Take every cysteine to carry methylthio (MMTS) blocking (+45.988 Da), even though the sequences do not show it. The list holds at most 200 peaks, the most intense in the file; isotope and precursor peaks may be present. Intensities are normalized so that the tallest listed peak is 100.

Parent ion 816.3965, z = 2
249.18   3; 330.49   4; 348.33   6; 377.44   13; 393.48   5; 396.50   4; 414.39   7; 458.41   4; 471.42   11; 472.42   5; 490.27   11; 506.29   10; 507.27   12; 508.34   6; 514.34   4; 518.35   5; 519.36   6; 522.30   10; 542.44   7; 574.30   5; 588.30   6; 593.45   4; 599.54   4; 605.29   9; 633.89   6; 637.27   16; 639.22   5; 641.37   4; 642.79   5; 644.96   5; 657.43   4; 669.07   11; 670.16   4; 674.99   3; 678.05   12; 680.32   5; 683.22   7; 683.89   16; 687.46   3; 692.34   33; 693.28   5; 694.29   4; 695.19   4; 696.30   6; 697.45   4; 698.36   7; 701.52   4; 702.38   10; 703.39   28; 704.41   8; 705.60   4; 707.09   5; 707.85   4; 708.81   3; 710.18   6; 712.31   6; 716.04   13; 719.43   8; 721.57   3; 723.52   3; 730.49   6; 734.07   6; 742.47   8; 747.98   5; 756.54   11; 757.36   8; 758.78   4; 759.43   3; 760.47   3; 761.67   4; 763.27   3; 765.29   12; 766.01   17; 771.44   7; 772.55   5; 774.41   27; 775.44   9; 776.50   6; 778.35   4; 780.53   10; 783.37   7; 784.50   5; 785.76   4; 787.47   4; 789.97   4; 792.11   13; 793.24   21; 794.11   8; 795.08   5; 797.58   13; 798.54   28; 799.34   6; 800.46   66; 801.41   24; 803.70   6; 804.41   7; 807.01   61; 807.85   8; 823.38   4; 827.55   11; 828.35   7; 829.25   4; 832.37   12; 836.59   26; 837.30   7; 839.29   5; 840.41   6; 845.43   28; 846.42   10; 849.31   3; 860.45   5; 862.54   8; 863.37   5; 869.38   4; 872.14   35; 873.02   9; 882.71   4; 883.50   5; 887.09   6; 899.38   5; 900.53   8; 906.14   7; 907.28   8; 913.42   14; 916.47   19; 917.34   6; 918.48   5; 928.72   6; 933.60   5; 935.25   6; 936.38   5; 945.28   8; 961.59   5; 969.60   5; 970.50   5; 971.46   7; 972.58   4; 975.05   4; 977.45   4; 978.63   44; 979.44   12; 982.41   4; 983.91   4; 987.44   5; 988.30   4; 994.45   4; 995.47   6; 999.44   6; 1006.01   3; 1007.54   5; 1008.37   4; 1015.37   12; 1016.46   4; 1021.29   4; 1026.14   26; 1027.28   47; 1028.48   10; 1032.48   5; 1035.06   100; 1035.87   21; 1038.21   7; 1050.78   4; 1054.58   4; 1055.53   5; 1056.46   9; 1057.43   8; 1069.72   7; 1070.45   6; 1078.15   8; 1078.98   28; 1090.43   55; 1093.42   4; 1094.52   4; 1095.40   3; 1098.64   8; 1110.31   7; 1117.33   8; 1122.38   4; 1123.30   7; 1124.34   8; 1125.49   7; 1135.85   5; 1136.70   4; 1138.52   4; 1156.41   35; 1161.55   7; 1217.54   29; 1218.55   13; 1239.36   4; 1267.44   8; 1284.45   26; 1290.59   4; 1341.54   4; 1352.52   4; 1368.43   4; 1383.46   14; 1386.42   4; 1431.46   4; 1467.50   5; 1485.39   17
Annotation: 800.46 y6, 807.01 precursor-H2O(2+), 1027.28 y8, 1156.41 y9, 692.34 y11(2+), 1284.45 y10, 801.41 y6+i, 766.01 y12(2+), 1485.39 b12, 637.27 y5, 913.42 y7, 1383.46 y11, 832.37 b7, 522.30 y4, 605.29 b5, 1110.31 b9, 995.47 b8, 1467.50 b12-H2O, 1239.36 b10, 1386.42 b11
Peptide: TFVQENIYDEFVK [0.90]
Chemical formula: C76H110N16O24
From protein: Aldehyde dehydrogenase domain-containing protein (BEMITA_LOCUS203, A0AAI8Y605)
Precursor neutral mass: 1630.778 Da
Order not shown by the fragments: none

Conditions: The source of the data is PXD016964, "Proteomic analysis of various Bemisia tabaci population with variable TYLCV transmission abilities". The sample comes from Bemisia tabaci. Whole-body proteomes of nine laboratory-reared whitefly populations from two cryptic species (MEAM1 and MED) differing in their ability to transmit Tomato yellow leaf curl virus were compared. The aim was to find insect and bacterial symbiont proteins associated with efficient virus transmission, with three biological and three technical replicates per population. Sample conditions: material: whole adult insects; medium: cotton seedlings. Digested with trypsin. Acquisition instrument: LTQ Orbitrap Velos. MS2 resolution: low (0.5 m/z tolerance).